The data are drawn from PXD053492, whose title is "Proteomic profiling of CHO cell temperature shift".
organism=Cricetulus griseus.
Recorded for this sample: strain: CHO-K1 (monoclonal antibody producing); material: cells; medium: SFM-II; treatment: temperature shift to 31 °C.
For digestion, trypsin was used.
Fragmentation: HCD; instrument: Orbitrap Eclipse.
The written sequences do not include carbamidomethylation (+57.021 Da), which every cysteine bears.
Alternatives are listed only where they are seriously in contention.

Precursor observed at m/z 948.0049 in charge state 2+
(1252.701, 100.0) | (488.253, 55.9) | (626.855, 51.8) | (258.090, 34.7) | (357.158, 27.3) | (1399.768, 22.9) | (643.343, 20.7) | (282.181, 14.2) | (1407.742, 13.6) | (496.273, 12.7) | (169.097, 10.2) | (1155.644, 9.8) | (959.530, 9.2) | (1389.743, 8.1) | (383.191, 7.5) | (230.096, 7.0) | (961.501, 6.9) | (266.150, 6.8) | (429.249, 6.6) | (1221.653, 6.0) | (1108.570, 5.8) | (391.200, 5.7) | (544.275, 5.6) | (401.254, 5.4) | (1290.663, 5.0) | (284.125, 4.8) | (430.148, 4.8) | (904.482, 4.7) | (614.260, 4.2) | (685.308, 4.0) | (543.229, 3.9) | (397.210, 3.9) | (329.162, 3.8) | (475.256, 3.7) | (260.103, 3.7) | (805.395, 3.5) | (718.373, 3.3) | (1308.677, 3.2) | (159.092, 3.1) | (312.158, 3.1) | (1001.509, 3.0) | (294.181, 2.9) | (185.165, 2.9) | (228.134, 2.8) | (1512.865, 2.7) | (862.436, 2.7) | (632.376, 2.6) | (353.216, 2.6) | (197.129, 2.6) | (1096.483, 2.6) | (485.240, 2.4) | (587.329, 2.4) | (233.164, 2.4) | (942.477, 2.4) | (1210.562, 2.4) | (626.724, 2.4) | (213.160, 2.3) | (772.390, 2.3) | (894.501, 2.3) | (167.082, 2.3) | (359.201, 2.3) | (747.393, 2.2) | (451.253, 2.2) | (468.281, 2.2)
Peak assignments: 213.160 (y(2)-H2O), 357.158 (int VPC), 391.200 (b(4)), 475.256 (int DVFL), 488.253 (y(4)), 587.329 (y(5)), 632.376 (b(6)), 747.393 (b(7)), 862.436 (b(8)), 961.501 (b(9)), 1108.570 (b(10)), 1221.653 (b(11)), 1290.663 (b(12)-H2O), 1308.677 (b(12)), 1389.743 (b(13)-H2O), 1407.742 (b(13))
Suggested sequence: GLYGIKDDVFLSVPCVL
Reliability: 0.99
Alternative assignments: -
PTMs: only the fixed ones | Formula: C88H139N19O25S | Calculated monoisotopic mass: 1893.9910 Da | Mass error: +2.2 ppm | Share of listed intensity explained: 27% | Backbone bonds with an ion: 9 of 16 | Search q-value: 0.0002 | Cleavage: one end was not made by the enzyme